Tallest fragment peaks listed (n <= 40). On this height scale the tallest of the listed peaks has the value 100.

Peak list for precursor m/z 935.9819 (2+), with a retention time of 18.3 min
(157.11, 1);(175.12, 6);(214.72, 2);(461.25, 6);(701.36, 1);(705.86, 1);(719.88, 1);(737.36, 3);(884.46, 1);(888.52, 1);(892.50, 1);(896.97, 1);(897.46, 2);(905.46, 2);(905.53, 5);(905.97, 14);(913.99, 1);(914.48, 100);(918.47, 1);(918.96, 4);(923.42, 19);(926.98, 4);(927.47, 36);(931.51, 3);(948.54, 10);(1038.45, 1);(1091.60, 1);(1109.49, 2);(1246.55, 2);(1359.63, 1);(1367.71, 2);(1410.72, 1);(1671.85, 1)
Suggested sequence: (carb)-RAKIIHADGEFEASQR
Confidence in the match: low, 50%
Other contenders: RAK(carb)IIHADGEFEASQR [low, 40%]
Precursor neutral mass: 1869.949 Da
Annotation for the leading candidate:
(157.11, 1) = y1-H2O;(175.12, 6) = y1;(214.72, 2) = unassigned;(461.25, 6) = y4;(701.36, 1) = unassigned;(705.86, 1) = b12(2+);(719.88, 1) = unassigned;(737.36, 3) = y6;(884.46, 1) = unassigned;(888.52, 1) = unassigned;(892.50, 1) = unassigned;(896.97, 1) = unassigned;(897.46, 2) = unassigned;(905.46, 2) = unassigned;(905.53, 5) = unassigned;(905.97, 14) = unassigned;(913.99, 1) = unassigned;(914.48, 100) = unassigned;(918.47, 1) = unassigned;(918.96, 4) = unassigned;(923.42, 19) = y8;(926.98, 4) = parent-H2O(2+);(927.47, 36) = parent-NH3(2+);(931.51, 3) = b8-NH3;(948.54, 10) = b8;(1038.45, 1) = y9;(1091.60, 1) = unassigned;(1109.49, 2) = y10;(1246.55, 2) = y11;(1359.63, 1) = y12;(1367.71, 2) = unassigned;(1410.72, 1) = b12;(1671.85, 1) = y15

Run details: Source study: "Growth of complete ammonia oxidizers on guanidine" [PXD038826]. Source species: Candidatus Nitrospira inopinata. Cleaved with trypsin. Precursors were fragmented using HCD; instrument: Q Exactive HF.